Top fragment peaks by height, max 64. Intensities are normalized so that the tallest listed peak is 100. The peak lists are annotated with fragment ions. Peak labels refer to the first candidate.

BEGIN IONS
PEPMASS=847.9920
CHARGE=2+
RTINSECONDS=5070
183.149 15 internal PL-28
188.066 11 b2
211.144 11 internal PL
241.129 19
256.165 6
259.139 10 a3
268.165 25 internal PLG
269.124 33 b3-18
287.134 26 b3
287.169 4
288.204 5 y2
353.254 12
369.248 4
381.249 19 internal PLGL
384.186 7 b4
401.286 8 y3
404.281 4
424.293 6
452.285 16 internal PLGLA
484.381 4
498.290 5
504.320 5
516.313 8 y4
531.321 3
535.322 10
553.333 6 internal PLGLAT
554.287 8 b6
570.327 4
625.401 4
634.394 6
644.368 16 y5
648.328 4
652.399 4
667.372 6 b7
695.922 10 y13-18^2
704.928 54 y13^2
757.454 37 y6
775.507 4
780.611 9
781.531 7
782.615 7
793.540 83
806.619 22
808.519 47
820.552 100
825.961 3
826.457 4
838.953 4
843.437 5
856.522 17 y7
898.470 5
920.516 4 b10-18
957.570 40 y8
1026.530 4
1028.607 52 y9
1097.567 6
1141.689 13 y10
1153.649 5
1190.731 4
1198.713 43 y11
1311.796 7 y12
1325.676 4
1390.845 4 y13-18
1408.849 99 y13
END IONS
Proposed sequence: [+43.0058]-GSVPLGLATVLQDLLR [confident]
Mods: carbamylation on the N-terminus; Theoretical neutral mass: 1693.9727 Da; Share of listed intensity explained: 59%; Cleavages seen: 13 of 15; Source protein: Charged multivesicular body protein 7 (CHMP7, Q8WUX9); Residues the ladder does not order: G1-S2, L15-R16

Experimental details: The analysed material came from Homo sapiens. Sample conditions: strain: BT-474; material: cultured breast cancer cells; extract: full proteome, hydrophilic strong anion exchange fractionation; fraction: 8. Cleavage enzyme: trypsin. Peptide fragmentation: HCD.